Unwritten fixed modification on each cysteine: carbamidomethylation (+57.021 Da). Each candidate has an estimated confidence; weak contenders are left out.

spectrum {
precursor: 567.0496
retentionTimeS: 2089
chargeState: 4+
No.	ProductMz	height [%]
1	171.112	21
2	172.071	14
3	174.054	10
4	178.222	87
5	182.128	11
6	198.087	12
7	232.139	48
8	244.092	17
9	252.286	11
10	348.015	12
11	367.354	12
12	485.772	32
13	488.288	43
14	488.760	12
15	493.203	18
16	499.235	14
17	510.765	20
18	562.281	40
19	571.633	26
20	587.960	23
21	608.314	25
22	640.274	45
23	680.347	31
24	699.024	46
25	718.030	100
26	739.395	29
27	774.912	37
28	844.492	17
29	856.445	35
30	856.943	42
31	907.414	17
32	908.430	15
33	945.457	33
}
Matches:
  LGGPTQYAHQLEIRPSLGDGR (highly likely, 90%)
Modifications: none
Chemical formula: C98H157N31O31
Calculated monoisotopic mass: 2264.1662 Da
Error: +1.4 ppm
Share of listed intensity explained: 42%
Backbone bonds with an ion: 7 of 20
Source protein: Cobalamin biosynthesis protein CobD (cobD, A0R0A0)
Residues: 252-272
Matched peaks:
m/z 232.139: y2
m/z 485.772: y9++
m/z 739.395: y13++
m/z 774.912: y14++
m/z 856.445: y15++
m/z 699.024: y19+++
m/z 718.030: y20+++
m/z 171.112: b2
m/z 908.430: b9-NH3
m/z 856.943: y15++ isotope

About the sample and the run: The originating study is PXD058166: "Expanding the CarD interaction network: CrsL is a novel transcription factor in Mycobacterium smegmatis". In terms of species, the sample is from Mycolicibacterium smegmatis. Experimental condition: material: cells; genotype: wild type (untagged); time: stationary phase (24 h); medium: Middlebrook 7H9 with 0.2% glycerol and 0.05% Tween 80; extract: anti-FLAG immunoprecipitation eluate. Digestion of the proteins employed trypsin. Mass spectrometer: Orbitrap Fusion Lumos. Fragmentation method: HCD.